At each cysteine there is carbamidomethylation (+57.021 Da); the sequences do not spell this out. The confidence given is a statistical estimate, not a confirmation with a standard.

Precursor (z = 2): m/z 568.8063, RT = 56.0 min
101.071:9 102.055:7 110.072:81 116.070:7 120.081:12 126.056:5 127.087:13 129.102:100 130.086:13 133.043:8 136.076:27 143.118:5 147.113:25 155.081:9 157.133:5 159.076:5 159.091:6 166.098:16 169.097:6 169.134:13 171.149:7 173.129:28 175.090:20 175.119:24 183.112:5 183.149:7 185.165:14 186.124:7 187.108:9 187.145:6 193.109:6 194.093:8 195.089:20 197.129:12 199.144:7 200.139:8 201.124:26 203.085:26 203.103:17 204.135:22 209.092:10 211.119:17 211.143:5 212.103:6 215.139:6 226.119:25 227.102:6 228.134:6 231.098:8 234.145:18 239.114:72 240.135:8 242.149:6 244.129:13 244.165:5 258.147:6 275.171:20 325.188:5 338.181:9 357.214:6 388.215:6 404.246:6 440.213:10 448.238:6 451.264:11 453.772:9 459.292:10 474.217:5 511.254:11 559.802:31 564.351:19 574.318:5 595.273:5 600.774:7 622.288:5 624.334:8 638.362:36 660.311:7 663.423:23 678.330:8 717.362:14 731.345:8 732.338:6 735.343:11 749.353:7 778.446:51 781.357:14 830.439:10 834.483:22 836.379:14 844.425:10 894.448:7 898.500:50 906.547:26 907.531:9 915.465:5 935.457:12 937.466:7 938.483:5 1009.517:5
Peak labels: 110.072 (immonium H), 129.102 (y1-18), 130.086 (y1-17), 147.113 (y1), 186.124 (y2-18), 187.108 (y2-17), 204.135 (y2), 211.119 (a2), 239.114 (b2), 242.149 (internal-LAG), 258.147 (y3-17), 275.171 (y3), 325.188 (internal-PNL), 440.213 (internal-PNLD), 459.292 (y5), 511.254 (internal-PNLDA), 559.802 (precursor-18(2+)), 574.318 (y6), 624.334 (internal-PNLDAL), 660.311 (b6-18), 731.345 (b7-18), 732.338 (b7-17), 749.353 (b7), 844.425 (b8-18), 898.500 (y9), 915.465 (b9-18)
Match: HTPNLDALAGK
Certainty: very high
PTMs: none
Precursor error: -0.5 ppm
Share of listed intensity explained: 39%
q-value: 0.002
Observed mass: 1135.598 Da

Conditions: Organism of origin: Dreissena rostriformis bugensis. Recorded for this sample: material: digestive gland. Enzymatic digestion was performed using trypsin. Analysis was carried out on Q Exactive HF-X.